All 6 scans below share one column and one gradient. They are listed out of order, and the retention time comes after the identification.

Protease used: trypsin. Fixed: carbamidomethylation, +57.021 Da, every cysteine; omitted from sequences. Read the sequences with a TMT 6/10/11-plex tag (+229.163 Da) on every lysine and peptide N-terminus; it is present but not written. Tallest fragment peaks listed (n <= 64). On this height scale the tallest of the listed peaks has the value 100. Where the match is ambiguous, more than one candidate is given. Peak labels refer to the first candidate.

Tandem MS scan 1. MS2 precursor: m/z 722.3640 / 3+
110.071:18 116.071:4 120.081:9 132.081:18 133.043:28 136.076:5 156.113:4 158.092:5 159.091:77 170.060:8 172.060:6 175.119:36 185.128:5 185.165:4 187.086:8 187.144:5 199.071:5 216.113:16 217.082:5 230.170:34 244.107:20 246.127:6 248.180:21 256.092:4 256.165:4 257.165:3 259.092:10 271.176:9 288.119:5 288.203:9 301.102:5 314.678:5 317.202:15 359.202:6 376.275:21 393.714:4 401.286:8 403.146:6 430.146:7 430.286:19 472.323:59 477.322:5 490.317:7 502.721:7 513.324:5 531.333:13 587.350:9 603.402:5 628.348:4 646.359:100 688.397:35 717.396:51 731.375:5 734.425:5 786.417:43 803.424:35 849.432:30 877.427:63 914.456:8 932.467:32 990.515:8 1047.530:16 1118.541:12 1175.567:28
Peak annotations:
133.043 → imm C(cam)
158.092 → y1-NH3
159.091 → imm W
175.119 → y1
185.128 → int AL
199.071 → int TD-H2O
216.113 → int GW-CO
217.082 → int TD
230.170 → cleaved tag
244.107 → int GW
271.176 → y2-NH3
288.119 → int TDA
288.203 → y2
317.202 → b1
401.286 → y3
403.146 → int DTDA
430.286 → b2
472.323 → y4
513.324 → b3-H2O
531.333 → b3
587.350 → y5
628.348 → b4-H2O
646.359 → b4
688.397 → y6
717.396 → b5
803.424 → y7
849.432 → a6
877.427 → b6
914.456 → y8-H2O
932.467 → y8
990.515 → b7
1047.530 → b8
1118.541 → y9
1175.567 → y10
Rank 1: SITDACIGWEDTDALLR (very strong, 99%)
Eluted at 63.4 min

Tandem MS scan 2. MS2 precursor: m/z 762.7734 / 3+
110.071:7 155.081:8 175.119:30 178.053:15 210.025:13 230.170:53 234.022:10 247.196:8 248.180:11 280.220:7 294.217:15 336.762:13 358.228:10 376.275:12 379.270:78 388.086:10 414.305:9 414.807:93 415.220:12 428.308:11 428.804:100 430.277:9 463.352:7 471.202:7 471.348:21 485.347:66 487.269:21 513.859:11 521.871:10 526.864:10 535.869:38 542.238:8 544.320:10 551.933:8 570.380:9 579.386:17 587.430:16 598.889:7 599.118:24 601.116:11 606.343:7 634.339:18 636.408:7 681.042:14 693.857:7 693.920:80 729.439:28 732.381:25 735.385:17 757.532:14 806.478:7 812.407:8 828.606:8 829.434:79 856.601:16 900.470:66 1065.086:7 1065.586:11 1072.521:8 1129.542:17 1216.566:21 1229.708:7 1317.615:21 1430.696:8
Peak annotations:
155.081 → int PG
175.119 → y1
230.170 → cleaved tag
294.217 → b1++
379.270 → b3++
415.220 → y8++
428.804 → b4++
430.277 → y4
471.202 → int PGMNA
485.347 → b5++
526.864 → b6-H2O++
535.869 → b6++
542.238 → int PGMNAA
544.320 → y5
570.380 → b7-H2O++
579.386 → b7++
587.430 → b1
598.889 → b8-H2O++
636.408 → b9++
693.920 → b10++
729.439 → b11++
732.381 → y7
757.532 → b3
806.478 → b13++
812.407 → y8-NH3
828.606 → a4
829.434 → y8
856.601 → b4
900.470 → y9
1072.521 → y11
1129.542 → y12
1216.566 → y13
1317.615 → y14
1430.696 → y15
Rank 1: KIGVLTSGGDAPGMNAAIR (very strong, 99%)
Eluted at 48.2 min

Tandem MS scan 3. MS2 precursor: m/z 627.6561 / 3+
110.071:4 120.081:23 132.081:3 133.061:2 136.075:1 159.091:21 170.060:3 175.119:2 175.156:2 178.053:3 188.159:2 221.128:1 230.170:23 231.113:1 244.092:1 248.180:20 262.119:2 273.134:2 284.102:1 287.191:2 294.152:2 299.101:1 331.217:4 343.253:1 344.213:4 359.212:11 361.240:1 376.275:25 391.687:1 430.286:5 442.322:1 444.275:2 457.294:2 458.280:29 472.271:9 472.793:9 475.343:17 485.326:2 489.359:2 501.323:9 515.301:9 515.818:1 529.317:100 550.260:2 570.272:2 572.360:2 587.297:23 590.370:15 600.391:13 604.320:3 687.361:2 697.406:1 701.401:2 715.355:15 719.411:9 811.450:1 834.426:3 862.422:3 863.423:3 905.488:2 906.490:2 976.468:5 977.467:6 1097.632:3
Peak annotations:
120.081 → imm F
159.091 → imm W
230.170 → cleaved tag
287.191 → b1
344.213 → b2
376.275 → y1
444.275 → a3
472.271 → b3
475.343 → y2
570.272 → b4-NH3
572.360 → y3-H2O
587.297 → b4
590.370 → y3
687.361 → a5
701.401 → y4-H2O
715.355 → b5
719.411 → y4
834.426 → a6
862.422 → b6
863.423 → b6 isotope
905.488 → y5
906.490 → y5 isotope
976.468 → b7
977.467 → b7 isotope
Rank 1: GGQDQFNWEDVK (very strong, 99%)
Eluted at 53.1 min

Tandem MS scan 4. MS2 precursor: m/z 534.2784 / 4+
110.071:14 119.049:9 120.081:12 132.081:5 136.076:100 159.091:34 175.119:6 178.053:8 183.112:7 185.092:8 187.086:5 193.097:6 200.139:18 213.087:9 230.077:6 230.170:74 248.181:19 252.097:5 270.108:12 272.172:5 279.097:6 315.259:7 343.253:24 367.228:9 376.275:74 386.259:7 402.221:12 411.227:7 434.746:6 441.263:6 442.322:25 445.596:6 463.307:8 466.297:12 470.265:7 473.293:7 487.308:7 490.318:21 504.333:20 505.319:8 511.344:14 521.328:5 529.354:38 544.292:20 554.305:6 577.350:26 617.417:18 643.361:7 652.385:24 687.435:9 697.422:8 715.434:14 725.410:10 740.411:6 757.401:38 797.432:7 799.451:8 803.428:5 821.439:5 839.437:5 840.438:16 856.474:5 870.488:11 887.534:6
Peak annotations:
136.076 → imm Y
159.091 → imm W
230.077 → int DN
230.170 → cleaved tag
279.097 → int YD
315.259 → a1
343.253 → b1
376.275 → y1
442.322 → b2
473.293 → y2-NH3
490.318 → y2
511.344 → b3-H2O
529.354 → b3
577.350 → y3
687.435 → a4
697.422 → b4-H2O
715.434 → b4
740.411 → y4
797.432 → y5
Rank 1: LVSWYDNETGYSNK (very strong, 99%)
Further peaks fit a co-eluting peptide: ANEVNLLLQK/3 at m/z 534.00, with y2 504.333, b3 544.292, y3 617.417, b4 643.361, b5 757.401, b6 870.488
Eluted at 56.9 min

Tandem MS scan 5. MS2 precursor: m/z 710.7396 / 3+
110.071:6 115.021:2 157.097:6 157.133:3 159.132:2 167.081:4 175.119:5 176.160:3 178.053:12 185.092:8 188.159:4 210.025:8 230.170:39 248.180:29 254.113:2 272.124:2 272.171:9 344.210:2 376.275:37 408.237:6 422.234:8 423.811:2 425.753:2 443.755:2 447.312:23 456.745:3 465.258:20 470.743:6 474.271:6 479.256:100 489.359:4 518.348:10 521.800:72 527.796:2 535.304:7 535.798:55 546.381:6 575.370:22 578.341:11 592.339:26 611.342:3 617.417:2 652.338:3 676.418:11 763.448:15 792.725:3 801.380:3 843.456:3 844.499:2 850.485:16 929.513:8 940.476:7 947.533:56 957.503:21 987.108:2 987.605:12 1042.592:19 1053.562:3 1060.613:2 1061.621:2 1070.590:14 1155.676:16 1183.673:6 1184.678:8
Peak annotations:
157.097 → int PS-CO
167.081 → int PS-H2O
185.092 → int PS
230.170 → cleaved tag
254.113 → int PSS-H2O
272.124 → int PSS
344.210 → b2
376.275 → y1
422.234 → b7++
447.312 → y2
470.743 → b8-NH3++
474.271 → y8++
479.256 → b8++
518.348 → y3
535.798 → b9++
575.370 → y4
592.339 → b10++
611.342 → b5-NH3
676.418 → y5
763.448 → y6
843.456 → b7
850.485 → y7
929.513 → a8
940.476 → b8-NH3
947.533 → y8
957.503 → b8
1042.592 → a9
1053.562 → b9-NH3
1060.613 → y9
1061.621 → y9 isotope
1070.590 → b9
1155.676 → a10
1183.673 → b10
1184.678 → b10 isotope
Rank 1: GGRGASQNIIPSSTGAAK (very strong, 99%)
Eluted at 35.0 min

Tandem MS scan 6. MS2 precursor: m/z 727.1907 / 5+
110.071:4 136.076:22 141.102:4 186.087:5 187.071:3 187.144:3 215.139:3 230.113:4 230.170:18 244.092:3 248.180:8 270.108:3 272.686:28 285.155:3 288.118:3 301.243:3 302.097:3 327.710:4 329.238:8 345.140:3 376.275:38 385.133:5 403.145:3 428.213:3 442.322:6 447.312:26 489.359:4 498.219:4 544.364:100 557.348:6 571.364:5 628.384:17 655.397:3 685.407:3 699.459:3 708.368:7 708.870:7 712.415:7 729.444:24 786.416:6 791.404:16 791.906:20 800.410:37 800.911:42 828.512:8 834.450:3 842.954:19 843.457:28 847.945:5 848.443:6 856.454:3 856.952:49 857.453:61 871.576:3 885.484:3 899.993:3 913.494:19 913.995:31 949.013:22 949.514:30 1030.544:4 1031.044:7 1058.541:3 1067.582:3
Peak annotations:
136.076 → imm Y
186.087 → int NA
187.071 → int EG
187.144 → int TL-CO
215.139 → int TL
230.113 → int TQ
230.170 → cleaved tag
244.092 → int EN
270.108 → int GET-H2O
272.686 → y3++
285.155 → int VGQ
288.118 → int GET
301.243 → a1
302.097 → int EGD
329.238 → b1
345.140 → int TQD
376.275 → y1
403.145 → int DGET
428.213 → int LENA
442.322 → b2
447.312 → y2
544.364 → y3
571.364 → b3
655.397 → y4-NH3
685.407 → b4
708.368 → b11++
708.870 → b11++ isotope
712.415 → y5-NH3
729.444 → y5
791.404 → b13-H2O++
791.906 → b13-H2O++ isotope
800.410 → b13++
800.911 → b13++ isotope
828.512 → y6
847.945 → b14-H2O++
848.443 → b14-NH3++
856.952 → b14++
857.453 → b14++ isotope
885.484 → b6
913.494 → b15++
913.995 → b15++ isotope
949.013 → b16++
949.514 → b16++ isotope
1030.544 → b17++
1031.044 → b17++ isotope
Rank 1: VLENAEGDRTTPSIIAYTQDGETLVGQPAK (very strong, 99%)
Eluted at 57.7 min